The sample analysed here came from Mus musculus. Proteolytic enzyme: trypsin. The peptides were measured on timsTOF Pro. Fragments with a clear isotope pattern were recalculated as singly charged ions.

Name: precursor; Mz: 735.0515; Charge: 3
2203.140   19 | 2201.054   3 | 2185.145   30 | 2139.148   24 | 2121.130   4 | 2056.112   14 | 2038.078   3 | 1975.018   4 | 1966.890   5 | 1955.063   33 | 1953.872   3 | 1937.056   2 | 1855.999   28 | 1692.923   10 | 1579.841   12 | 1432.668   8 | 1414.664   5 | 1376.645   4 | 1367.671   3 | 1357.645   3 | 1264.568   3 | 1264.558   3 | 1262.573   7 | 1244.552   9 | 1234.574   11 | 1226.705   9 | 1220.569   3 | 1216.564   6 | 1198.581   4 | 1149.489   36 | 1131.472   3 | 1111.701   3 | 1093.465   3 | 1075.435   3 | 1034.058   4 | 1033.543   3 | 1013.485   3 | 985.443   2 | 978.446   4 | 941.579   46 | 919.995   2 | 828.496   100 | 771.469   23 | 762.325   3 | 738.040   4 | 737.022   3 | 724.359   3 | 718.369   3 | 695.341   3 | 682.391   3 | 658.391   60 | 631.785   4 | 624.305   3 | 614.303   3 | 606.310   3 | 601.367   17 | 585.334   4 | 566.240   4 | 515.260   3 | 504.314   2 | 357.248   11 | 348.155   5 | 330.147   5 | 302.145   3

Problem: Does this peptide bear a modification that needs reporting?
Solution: Yes (oxidation on M1 and deamidation on N9).

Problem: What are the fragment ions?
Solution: y3 +PLK (357.25), y4 +F (504.31), y5 +P (601.37), y6 +G (658.39), y7 +L (771.47), y8 +G (828.50), y9 +L (941.58), y11 +GI (1111.70), y12 +N(deam) (1226.71), y15 +HSE (1579.84), y16 +L (1692.92), y17 +Y (1856.00), y18 +V (1955.06), y19 +T (2056.11), b3 +M(ox)TV (348.16), b5 +YL (624.31), b10 (1149.49), b11 +I (1262.57), b11²⁺ (631.79), b13 +LG (1432.67), y17-NH3²⁺ (920.00), y18-H2O (1937.06), y19-H2O (2038.08), b3-H2O (330.15), b9-NH3 (1075.44), b10-H2O (1131.47), b10-H2O²⁺ (566.24), b11-H2O (1244.55), b12-H2O (1357.65), b13-H2O (1414.66), a11 (1234.57), prec (2203.14)

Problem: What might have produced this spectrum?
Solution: M(ox)TVYLHSEN(deam)GILGLGPFPLK
Probability: 0.99

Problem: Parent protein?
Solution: Succinyl-CoA:3-ketoacid coenzyme A transferase 2A, mitochondrial (Oxct2a, Q9JJN4), residues 335 to 354; the same sequence is also encoded elsewhere (other genes: 1).

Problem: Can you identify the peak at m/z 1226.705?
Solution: It is y12 at m/z 1226.705: the last 12 residues (NGILGLGPFPLK), charge 1+.

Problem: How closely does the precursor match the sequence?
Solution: -3.1 ppm, based on a calculated m/z of 735.0538.